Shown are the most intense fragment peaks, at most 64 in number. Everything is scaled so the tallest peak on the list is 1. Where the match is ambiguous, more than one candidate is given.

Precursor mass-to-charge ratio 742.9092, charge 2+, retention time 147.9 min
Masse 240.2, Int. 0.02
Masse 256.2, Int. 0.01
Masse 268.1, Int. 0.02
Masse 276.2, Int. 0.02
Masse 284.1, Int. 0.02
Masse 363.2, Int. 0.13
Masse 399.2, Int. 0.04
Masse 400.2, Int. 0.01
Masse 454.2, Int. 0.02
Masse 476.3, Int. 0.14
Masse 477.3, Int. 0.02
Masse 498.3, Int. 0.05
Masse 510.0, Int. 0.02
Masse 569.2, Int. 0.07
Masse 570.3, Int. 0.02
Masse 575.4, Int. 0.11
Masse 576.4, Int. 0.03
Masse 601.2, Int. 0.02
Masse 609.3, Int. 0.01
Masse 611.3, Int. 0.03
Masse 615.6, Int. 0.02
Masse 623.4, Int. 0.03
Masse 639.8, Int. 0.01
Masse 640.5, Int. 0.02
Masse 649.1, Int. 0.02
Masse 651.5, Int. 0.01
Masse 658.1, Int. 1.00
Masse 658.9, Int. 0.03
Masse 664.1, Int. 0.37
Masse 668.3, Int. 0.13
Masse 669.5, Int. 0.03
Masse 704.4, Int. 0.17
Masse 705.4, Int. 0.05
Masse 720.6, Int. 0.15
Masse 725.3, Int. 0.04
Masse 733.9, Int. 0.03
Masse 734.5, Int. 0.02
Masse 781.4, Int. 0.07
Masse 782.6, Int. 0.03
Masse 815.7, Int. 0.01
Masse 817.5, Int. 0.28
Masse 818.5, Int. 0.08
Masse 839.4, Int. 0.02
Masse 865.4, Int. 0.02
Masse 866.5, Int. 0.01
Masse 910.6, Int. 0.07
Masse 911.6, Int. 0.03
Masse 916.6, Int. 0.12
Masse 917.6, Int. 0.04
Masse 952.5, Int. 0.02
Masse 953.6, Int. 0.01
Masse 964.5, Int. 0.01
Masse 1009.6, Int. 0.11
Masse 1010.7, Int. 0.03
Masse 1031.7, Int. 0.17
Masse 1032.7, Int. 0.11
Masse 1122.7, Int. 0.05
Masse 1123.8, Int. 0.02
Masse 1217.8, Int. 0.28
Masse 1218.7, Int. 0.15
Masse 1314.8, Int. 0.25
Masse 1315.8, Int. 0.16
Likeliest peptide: (cam)-IPWDVLEVISTR
Confidence in the match: 85%
Could also be: another sequence or form (prob. 15%)
Chemical formula: C68H109N17O20; Calculated mass: 1483.8035 Da; Precursor mass error: +0.2 ppm; Matched intensity: 80%; Protein: GMP synthase [glutamine-hydrolyzing] (guaA, P29727); Residues: 476-487; Species: Bacillus subtilis; Measured neutral mass: 1483.804 Da
Peak annotations: 276.2 -> y2, 363.2 -> y3, 476.3 -> y4, 575.4 -> y5, 704.4 -> y6, 817.5 -> y7, 916.6 -> y8, 1031.7 -> y9, 1217.8 -> y10, 1314.8 -> y11, 658.1 -> y11++, 454.2 -> b3, 569.2 -> b4, 668.3 -> b5, 781.4 -> b6, 910.6 -> b7, 1009.6 -> b8, 1122.7 -> b9, 240.2 -> a2, 640.5 -> a5, 733.9 -> parent-H2O++, 477.3 -> y4 iso1, 570.3 -> b4 iso1, 576.4 -> y5 iso1, 669.5 -> b5 iso1, 705.4 -> y6 iso1, 782.6 -> b6 iso1, 818.5 -> y7 iso1, 911.6 -> b7 iso1, 917.6 -> y8 iso1, 1010.7 -> b8 iso1, 1032.7 -> y9 iso1, 1123.8 -> b9 iso1, 1218.7 -> y10 iso1, 1315.8 -> y11 iso1

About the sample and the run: Derived from Bacillus subtilis subsp. subtilis str. 168. The digest was prepared with trypsin. Fragmentation was carried out by CID. Expect fragment mass errors of up to 0.5 m/z.